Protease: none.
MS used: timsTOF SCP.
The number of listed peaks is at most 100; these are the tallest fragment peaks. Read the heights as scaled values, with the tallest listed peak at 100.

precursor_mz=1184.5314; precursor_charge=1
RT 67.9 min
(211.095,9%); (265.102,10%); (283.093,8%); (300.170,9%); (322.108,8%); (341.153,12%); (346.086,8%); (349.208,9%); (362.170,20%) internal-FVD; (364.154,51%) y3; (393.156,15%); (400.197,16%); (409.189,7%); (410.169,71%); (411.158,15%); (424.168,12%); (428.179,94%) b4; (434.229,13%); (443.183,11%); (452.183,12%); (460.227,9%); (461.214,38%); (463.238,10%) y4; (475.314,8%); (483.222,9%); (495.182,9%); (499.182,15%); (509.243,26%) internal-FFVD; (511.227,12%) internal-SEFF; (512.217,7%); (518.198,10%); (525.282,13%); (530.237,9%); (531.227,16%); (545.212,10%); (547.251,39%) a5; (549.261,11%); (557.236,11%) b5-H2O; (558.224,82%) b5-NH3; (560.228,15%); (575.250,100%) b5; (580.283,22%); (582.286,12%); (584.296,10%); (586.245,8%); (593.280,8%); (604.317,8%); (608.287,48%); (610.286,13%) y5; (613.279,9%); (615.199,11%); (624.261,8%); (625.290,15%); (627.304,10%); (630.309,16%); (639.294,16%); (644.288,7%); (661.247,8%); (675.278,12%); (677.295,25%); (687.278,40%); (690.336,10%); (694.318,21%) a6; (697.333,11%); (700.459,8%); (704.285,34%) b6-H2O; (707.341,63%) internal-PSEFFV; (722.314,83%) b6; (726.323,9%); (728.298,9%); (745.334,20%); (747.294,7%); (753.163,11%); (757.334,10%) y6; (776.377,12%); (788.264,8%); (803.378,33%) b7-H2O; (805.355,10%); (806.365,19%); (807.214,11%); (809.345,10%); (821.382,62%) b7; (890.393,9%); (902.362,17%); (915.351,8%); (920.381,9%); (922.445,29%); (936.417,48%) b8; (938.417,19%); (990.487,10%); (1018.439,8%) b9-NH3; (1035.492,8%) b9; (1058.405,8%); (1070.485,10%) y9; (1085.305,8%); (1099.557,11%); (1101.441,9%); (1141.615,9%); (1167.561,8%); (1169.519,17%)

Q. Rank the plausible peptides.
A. NPSEFFVDVM
Assignment confidence: 99%
Alternatives: none

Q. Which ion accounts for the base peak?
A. The ion observed at m/z 575.250 is b5. It represents the first 5 residues (NPSEF), charge 1+.

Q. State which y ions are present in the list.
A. y3, y4, y5, y6 and y9.